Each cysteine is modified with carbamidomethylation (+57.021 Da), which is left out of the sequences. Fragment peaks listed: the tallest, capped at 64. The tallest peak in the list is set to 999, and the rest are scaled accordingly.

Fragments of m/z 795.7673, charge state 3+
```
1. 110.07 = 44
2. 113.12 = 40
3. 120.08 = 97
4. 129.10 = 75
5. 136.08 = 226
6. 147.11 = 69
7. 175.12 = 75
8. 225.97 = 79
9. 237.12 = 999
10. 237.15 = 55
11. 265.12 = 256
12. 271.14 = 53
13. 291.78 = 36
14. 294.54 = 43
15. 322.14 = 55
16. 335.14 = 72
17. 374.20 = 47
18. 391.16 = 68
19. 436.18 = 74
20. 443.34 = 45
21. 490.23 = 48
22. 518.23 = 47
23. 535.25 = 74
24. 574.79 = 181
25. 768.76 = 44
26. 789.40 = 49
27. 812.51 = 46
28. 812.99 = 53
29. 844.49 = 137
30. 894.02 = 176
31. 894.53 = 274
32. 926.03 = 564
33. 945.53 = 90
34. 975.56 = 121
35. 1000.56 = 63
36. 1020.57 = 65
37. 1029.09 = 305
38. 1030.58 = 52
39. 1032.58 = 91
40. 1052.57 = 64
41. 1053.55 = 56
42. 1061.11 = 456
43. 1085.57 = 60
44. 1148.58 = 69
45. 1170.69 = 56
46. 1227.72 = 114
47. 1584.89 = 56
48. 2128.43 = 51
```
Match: TYGNVYSLFLGPKPVVIVSGM[Oxidation]K [good, 90%]
Modifications: oxidation on M21
Elemental formula: C112H177N25O30S
Theoretical neutral mass: 2384.2814 Da
Backbone bonds with an ion: 8 of 21
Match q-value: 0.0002
Measured neutral mass: 2384.280 Da
Peak identities: 120.08 imm(F), 129.10 y1-18, 136.08 imm(Y), 147.11 y1, 237.12 a2, 265.12 b2, 271.14 int(GNV), 322.14 b3, 335.14 int(YGN), 374.20 y4-64, 391.16 int(VSGM[Oxidation]), 436.18 b4, 518.23 b5-17, 535.25 b5, 844.49 y16^2, 894.02 y17-64^2, 894.53 y17-64^2 M+1, 926.03 y17^2, 975.56 y18^2, 1029.09 y20-64^2, 1032.58 y19^2, 1052.57 y20-17^2, 1061.11 y20^2, 1170.69 y11, 1227.72 y12

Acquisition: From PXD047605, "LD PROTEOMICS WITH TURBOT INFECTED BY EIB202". Source species: Scophthalmus maximus. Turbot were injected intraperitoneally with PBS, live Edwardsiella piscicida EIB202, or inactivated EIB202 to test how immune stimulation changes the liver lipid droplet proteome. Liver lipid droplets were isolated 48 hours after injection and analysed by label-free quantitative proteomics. Sample conditions: material: liver lipid droplets; time: 48 hours post-injection; treatment: PBS injection (control). Proteolytic enzyme: trypsin. The measurements used Q Exactive HF as the mass spectrometer and HCD for fragmentation.